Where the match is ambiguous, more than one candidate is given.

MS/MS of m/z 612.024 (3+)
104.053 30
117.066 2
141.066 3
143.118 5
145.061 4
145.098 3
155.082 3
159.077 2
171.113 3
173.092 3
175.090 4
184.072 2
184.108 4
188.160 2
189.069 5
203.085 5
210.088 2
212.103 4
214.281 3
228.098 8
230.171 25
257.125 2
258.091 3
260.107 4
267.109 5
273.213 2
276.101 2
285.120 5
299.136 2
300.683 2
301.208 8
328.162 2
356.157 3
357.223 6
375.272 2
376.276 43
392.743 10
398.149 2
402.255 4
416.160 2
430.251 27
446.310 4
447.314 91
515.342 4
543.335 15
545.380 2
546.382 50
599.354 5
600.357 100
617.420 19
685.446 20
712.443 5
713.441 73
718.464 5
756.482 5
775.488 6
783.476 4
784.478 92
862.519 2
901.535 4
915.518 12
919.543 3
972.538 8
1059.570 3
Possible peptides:
* (+229.16)-AEIGIAMGSGTAVAK(+229.16) | 0.99
Modified residues: a TMT 6/10/11-plex tag on the N-terminus and a TMT 6/10/11-plex tag on K15
Elemental formula: C74[13C]8H142N18[15N]2O24S
Share of listed intensity explained: 89%
Backbone bonds with an ion: 14 of 14
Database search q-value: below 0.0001
Residues whose order the peaks leave open: none
Fragment assignments: {"y1 +K(+229.16)": 376.276, "y2 +A": 447.314, "y3 +V": 546.382, "y4 +A": 617.420, "y5 +T": 718.464, "y6 +G": 775.488, "y7 +S": 862.519, "y8 +G": 919.543, "b1 +(+229.16)-A": 301.208, "b2 +E": 430.251, "b3 +I": 543.335, "b4 +G": 600.357, "b5 +I": 713.441, "b6 +A": 784.478, "b7 +M": 915.518, "b8 +G": 972.538, "b9 +S": 1059.570, "y8-H2O": 901.535, "a1": 273.213, "a2": 402.255, "a3": 515.342, "a5": 685.446, "a6": 756.482, "int GS-CO": 117.066, "int GT-H2O": 141.066, "int IG-CO": 143.118, "int GS": 145.061, "int TA-CO": 145.098, "int TA-H2O": 155.082, "int GT": 159.077, "int IG": 171.113, "int TA": 173.092, "int AM-CO": 175.090, "int MG": 189.069, "int AM": 203.085, "int MGS-H2O": 258.091, "int AMG": 260.107, "int MGS": 276.101, "imm. M": 104.053, "whole tag": 230.171}

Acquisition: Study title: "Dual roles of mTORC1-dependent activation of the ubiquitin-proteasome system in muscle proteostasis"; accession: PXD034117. Sampled organism(s): Mus musculus. Conditions of this sample: material: skeletal muscle. The protein sample was treated with trypsin for digestion. Source instrument: Q Exactive HF.